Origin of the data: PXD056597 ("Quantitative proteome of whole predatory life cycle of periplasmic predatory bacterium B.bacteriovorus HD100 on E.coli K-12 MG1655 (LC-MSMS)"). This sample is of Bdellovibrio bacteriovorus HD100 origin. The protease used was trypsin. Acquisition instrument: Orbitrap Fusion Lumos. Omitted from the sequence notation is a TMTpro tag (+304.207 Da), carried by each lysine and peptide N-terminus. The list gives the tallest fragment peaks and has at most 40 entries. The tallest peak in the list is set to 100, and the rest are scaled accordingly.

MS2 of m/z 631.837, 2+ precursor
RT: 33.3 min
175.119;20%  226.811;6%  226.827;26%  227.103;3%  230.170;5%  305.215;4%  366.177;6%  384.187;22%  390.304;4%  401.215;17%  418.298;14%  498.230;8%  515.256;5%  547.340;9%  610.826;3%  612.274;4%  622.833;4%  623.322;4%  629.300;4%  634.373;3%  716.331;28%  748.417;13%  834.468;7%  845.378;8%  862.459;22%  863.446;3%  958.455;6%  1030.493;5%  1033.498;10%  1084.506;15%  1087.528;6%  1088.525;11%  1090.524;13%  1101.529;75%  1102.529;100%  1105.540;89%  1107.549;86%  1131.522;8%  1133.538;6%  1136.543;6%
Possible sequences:
* LESNNPER (prob. 99%)
Mods: only the fixed ones
Calculated monoisotopic mass: 1261.6587 Da
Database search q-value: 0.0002
Observed mass: 1261.659 Da
Residues the ladder does not order: P6-E7
Fragment assignments: y1 at 175.12; whole tag at 305.22; y3-NH3 at 384.19; a1 at 390.30; y3 at 401.22; b1 at 418.30; y4-NH3 at 498.23; y4 at 515.26; b2 at 547.34; y5-NH3 at 612.27; precursor-H2O^2 at 622.83; precursor-NH3^2 at 623.32; y5 at 629.30; b3 at 634.37; y6 at 716.33; b4 at 748.42; a5 at 834.47; y7 at 845.38; b5 at 862.46